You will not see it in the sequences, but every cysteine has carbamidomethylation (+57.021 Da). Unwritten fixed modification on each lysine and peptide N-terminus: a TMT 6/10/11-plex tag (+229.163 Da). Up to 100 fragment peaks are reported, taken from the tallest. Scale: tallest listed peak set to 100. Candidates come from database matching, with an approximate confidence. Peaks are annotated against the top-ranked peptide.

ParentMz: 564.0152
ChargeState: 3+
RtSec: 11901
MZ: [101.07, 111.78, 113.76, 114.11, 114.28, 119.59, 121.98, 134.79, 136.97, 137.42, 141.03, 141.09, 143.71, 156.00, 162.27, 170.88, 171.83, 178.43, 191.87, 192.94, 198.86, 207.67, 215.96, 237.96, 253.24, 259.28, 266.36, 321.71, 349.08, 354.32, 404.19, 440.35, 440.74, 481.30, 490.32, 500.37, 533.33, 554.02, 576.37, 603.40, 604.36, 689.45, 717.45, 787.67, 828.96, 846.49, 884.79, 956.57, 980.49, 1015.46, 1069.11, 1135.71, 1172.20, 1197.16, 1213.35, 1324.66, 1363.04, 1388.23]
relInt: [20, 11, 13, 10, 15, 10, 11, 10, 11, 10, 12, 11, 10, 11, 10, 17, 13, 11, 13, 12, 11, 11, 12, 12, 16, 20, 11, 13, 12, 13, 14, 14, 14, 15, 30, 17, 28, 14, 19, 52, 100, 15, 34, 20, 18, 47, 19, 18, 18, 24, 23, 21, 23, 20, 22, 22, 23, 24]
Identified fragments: b4 = 604.36, y3 = 603.40, b6 = 846.49, b5 = 717.45, y2 = 490.32, b3 = 533.33, Imm-Q = 101.07, a4 = 576.37, y6-NH3 = 956.57, a5 = 689.45
Likeliest peptide: GFVALEQLLNK
Match confidence: very high
Mods: only the fixed ones
Formula: C73[13C]8H134N16[15N]2O20
Calculated mass: 1689.0231 Da
Bonds covered: 6 of 10
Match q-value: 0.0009
Neutral mass: 1689.024 Da
Residues the ladder does not order: G1-V3, Q7-L8, N10-K11

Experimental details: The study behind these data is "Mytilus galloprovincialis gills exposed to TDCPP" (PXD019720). The biological material was derived from Mytilus galloprovincialis. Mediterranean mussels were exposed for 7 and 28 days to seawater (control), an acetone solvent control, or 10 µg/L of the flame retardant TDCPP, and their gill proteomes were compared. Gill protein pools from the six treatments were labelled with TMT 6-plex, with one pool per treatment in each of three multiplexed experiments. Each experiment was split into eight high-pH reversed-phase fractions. Conditions of this sample: run type: fraction series; material: gills; mixed conditions: control, solvent control (acetone) and TDCPP 10 µg/L at 7 and 28 days; extract: high pH reversed-phase peptide fraction; fraction: fraction 7. enzyme=trypsin. Spectra were acquired on LTQ Orbitrap Elite.